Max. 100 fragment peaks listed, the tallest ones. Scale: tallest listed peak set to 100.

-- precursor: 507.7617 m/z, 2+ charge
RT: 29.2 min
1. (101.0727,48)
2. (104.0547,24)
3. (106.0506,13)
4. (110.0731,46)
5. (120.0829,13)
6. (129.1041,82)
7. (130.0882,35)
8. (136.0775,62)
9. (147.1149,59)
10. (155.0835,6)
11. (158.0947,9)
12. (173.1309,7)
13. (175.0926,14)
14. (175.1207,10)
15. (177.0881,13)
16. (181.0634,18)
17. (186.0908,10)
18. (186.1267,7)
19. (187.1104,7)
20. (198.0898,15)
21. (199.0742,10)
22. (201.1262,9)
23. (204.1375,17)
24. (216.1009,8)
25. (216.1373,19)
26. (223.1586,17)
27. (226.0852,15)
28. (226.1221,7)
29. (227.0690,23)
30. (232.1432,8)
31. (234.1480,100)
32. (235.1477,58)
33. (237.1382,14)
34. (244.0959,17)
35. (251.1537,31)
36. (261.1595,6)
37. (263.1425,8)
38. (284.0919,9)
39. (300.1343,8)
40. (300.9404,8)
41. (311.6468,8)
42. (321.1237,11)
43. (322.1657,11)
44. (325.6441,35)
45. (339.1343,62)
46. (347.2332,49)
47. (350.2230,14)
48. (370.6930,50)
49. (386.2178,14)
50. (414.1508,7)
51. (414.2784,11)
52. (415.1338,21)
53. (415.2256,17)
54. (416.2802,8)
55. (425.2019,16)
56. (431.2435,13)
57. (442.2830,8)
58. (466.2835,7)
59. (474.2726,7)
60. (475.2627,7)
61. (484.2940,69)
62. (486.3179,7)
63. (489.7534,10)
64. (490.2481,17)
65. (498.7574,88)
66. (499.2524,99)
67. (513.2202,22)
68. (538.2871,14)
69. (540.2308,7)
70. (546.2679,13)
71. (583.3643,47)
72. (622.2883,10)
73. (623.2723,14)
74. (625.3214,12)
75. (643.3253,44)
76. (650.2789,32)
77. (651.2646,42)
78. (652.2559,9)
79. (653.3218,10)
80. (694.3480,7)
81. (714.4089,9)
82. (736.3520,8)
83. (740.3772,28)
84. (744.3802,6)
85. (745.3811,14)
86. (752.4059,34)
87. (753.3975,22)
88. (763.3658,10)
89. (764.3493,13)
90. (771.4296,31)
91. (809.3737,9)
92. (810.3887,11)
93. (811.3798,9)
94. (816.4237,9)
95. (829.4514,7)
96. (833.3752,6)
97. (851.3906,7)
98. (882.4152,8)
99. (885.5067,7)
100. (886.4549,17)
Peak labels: 147.11 y1 +K, 234.15 y2 +S, 347.23 y3 +I, 484.29 y4 +H, 583.36 y5 +V, 714.41 y6 +M, 771.43 y7 +G, 386.22 y7++, 886.45 y8 +D, 244.10 b2 +QD, 129.10 y1-H2O, 130.09 y1-NH3, 216.14 y2-H2O, 466.28 y4-H2O, 226.09 b2-H2O, 227.07 b2-NH3, 284.09 b3-NH3, 414.15 b4-H2O, 415.13 b4-NH3, 513.22 b5-H2O, 650.28 b6-H2O, 651.26 b6-NH3, 325.64 b6-H2O++, 763.37 b7-H2O, 764.35 b7-NH3, 851.39 b8-NH3, 101.07 a1, 216.10 a2, 498.76 precursor-H2O++, 499.25 precursor-NH3++, 173.13 int. IS-CO, 201.13 int. IS, 223.16 int. HI-CO, 237.14 int. VH, 251.15 int. HI, 350.22 int. VHI, 425.20 int. GMVH, 104.05 imm M, 110.07 imm H
Proposed peptides: {"QDGMVHISK": 0.99}
Modified residues: none
Formula: C42H71N13O14S
Backbone bonds with an ion: 8 of 8
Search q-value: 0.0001
Observed mass: 1013.509 Da
Order not shown by the fragments: none

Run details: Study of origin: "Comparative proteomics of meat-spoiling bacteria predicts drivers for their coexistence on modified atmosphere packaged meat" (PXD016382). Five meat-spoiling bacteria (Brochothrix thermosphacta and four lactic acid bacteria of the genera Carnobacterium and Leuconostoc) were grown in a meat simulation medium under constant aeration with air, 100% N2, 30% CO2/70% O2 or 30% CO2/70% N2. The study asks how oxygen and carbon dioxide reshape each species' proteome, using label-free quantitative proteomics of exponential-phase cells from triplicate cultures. Cells lysed in 8 M urea by bead beating, reduced (DTT), alkylated (chloroacetamide), trypsin digested, desalted; nanoLC C18 50 min gradient on Q Exactive HF-X, DDA, HCD, positive mode, label-free quantification. Recorded for this sample: material: bacterial cells; medium: meat simulation medium; time: exponential growth phase. Protease for the digest: trypsin. The measurements used Q Exactive HF-X as the mass spectrometer and HCD for fragmentation.